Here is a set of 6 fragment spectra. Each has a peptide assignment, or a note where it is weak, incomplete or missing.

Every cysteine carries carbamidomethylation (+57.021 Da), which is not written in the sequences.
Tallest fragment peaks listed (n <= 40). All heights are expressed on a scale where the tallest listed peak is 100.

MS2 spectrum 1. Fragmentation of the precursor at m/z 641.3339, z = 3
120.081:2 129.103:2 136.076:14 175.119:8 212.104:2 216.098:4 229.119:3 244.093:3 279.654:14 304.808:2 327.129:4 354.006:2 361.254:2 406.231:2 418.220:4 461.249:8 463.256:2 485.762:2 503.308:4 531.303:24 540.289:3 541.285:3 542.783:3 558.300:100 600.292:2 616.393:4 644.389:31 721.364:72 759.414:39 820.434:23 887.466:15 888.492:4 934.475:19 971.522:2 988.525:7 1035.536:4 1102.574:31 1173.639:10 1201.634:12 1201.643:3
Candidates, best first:
1. RNFILDQTNVYPSAQR (confident)
Error: -0.4 ppm
Assignments: 558.300 -> y5, 721.364 -> y6, 759.414 -> b6, 644.389 -> b5, 1102.574 -> b9, 531.303 -> b4, 820.434 -> y7, 934.475 -> y8, 887.466 -> b7, 136.076 -> Y immonium, 279.654 -> y5++, 1201.634 -> b10, 1173.639 -> a10, 461.249 -> y4, 175.119 -> y1, 988.525 -> b8, 1035.536 -> y9, 616.393 -> a5, 418.220 -> b3, 216.098 -> int. TN, 503.308 -> a4, 542.783 -> b9-H2O++, 244.093 -> int. DQ, 540.289 -> y5-H2O, 229.119 -> int. LD, 485.762 -> b8-H2O++, 120.081 -> F immonium

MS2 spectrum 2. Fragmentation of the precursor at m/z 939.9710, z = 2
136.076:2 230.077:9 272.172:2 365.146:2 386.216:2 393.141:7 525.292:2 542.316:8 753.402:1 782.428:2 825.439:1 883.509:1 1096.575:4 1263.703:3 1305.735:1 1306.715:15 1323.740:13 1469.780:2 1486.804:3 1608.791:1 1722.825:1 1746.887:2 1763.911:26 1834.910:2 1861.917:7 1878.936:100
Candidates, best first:
1. DNYYPITEILDRNPR (confident)
Error: +0.1 ppm
Assignments: 1878.936 -> precursor, 1763.911 -> y14, 1306.715 -> y11-NH3, 1323.740 -> y11, 230.077 -> b2, 542.316 -> y4, 393.141 -> b3, 1096.575 -> y9-NH3, 1486.804 -> y12, 136.076 -> Y immonium, 1746.887 -> y14-NH3, 272.172 -> y2, 1469.780 -> y12-NH3, 365.146 -> a3, 525.292 -> y4-NH3, 386.216 -> y3, 1305.735 -> y11-H2O, 753.402 -> y6-NH3, 825.439 -> y13++, 883.509 -> y7

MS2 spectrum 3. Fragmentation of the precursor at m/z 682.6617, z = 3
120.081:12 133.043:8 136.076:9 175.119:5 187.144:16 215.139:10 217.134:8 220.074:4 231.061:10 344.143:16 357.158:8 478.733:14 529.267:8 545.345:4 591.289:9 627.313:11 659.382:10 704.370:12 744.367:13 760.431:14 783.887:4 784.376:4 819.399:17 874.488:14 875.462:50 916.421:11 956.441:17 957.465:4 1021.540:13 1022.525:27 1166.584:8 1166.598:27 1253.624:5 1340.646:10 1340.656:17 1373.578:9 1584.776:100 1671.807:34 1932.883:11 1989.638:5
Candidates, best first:
1. LTCSPFSSPLHDITNNSR (confident)
Error: -0.2 ppm
Source protein: Transcription termination factor 2 (LOC113504924, A0A7E5WR48)
Assignments: 1584.776 -> y14, 1671.807 -> y15, 1166.598 -> y10, 819.399 -> y7, 956.441 -> y8, 1340.656 -> y12, 187.144 -> a2, 478.733 -> y8++, 744.367 -> y13++, 120.081 -> F immonium, 704.370 -> y6, 1932.883 -> y17, 627.313 -> y11++, 916.421 -> y16++, 215.139 -> b2, 591.289 -> y5, 133.043 -> C(cam) immonium, 357.158 -> b3-H2O, 175.119 -> y1, 1253.624 -> y11, 783.887 -> y14-H2O++, 784.376 -> y14-NH3++

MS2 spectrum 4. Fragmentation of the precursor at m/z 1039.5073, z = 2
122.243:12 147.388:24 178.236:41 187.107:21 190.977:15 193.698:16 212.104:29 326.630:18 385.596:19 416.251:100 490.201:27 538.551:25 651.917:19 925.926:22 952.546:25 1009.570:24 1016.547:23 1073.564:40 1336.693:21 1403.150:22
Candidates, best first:
1. DVTSPNYDLGPATM[Oxidation]LAPTAK (possible)
Assignments: 416.251 -> y4, 1073.564 -> y11, 952.546 -> y10-CH4SO, 1009.570 -> y11-CH4SO, 1016.547 -> y10, 187.107 -> a2

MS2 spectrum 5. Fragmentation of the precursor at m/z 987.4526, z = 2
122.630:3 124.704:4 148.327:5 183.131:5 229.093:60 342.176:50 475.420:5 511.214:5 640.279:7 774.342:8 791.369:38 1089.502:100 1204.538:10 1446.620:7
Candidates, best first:
1. NNIWELDPSNPDNNGFK (probable)
Error: -0.4 ppm
Source protein: Cell cycle control protein 50A-like (LOC113502969, A0A7E5WIL3)
Assignments: 1089.502 -> y10, 229.093 -> b2, 342.176 -> b3, 791.369 -> y7, 1204.538 -> y11, 774.342 -> y7-NH3, 640.279 -> b5-NH3, 511.214 -> int. PSNPD

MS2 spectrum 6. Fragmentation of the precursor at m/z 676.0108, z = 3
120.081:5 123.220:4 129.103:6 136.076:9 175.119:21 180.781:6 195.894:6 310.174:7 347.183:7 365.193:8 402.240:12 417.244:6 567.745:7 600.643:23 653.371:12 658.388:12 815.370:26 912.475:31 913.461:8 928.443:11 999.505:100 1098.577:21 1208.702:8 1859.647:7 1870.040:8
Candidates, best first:
1. NLHADTYLVSGAMHVIER (probable)
Error: +0.2 ppm
Source protein: Uncharacterized protein LOC113496305 (LOC113496305, A0A7E5VSC8)
Assignments: 999.505 -> y9, 912.475 -> y8, 815.370 -> b7, 1098.577 -> y10, 175.119 -> y1, 653.371 -> y5, 928.443 -> b8, 136.076 -> Y immonium, 365.193 -> b3, 347.183 -> b3-H2O, 417.244 -> y3

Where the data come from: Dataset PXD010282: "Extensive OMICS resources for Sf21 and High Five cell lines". Species in the dataset: Spodoptera frugiperda and Trichoplusia ni. The digestion used trypsin. Fragment peaks have been charge-reduced to 1+ wherever their charge could be determined.